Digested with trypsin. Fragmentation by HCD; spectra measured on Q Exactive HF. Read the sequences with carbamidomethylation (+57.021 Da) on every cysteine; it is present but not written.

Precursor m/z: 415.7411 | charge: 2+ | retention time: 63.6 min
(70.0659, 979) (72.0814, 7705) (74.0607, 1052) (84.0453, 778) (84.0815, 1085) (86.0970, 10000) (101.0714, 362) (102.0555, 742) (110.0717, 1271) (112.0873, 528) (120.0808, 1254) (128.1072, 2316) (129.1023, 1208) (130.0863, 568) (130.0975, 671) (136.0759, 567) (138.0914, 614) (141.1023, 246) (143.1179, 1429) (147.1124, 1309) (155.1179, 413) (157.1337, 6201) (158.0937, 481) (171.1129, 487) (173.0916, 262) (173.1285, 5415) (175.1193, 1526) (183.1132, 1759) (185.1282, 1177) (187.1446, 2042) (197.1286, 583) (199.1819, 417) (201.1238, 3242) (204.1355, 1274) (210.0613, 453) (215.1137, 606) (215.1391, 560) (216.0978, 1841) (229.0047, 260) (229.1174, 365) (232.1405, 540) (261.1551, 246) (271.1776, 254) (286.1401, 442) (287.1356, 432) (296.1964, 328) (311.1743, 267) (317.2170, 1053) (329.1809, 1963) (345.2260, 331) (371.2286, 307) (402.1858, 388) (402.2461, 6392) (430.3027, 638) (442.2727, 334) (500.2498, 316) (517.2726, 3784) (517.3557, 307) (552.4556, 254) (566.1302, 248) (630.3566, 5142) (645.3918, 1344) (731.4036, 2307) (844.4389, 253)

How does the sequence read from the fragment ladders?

The 2+ precursor at m/z 415.7411 corresponds to a neutral mass of 829.468 Da.

From the C-terminus, the y series, with water plus one proton (19.018) as its origin:
y1 175.1193: +156.1015 = R
y2 232.1405: +57.0212 = G
y3 345.2260: +113.0855 = L/I
y4 402.2461: +57.0201 = G
y5 517.2726: +115.0265 = D
y6 630.3566: +113.0840 = L/I
y7 731.4036: +101.0470 = T
Difference between MH+ and the last y ion: 99.07 = V

Spectrum assigned to VTLDGIGR (calc. 829.466 Da). These steps cannot tell L from I.

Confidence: 0.99
Explained peaks: 72.0814 imm V | 74.0607 imm T | 86.0970 imm L/I | 112.0873 imm R-NH3 | 143.1179 internal GI-CO | 158.0937 y1-NH3+ | 171.1129 internal GI | 173.1285 a2+ | 175.1193 y1+ | 183.1132 b2-H2O+ | 187.1446 internal TL-CO | 197.1286 internal TL-H2O | 201.1238 b2+ | 215.1137 y2-NH3+ | 215.1391 internal TL | 229.1174 internal LD | 232.1405 y2+ | 286.1401 internal LDG | 296.1964 b3-H2O+ | 345.2260 y3+ | 402.2461 y4+ | 500.2498 y5-NH3+ | 517.2726 y5+ | 630.3566 y6+ | 731.4036 y7+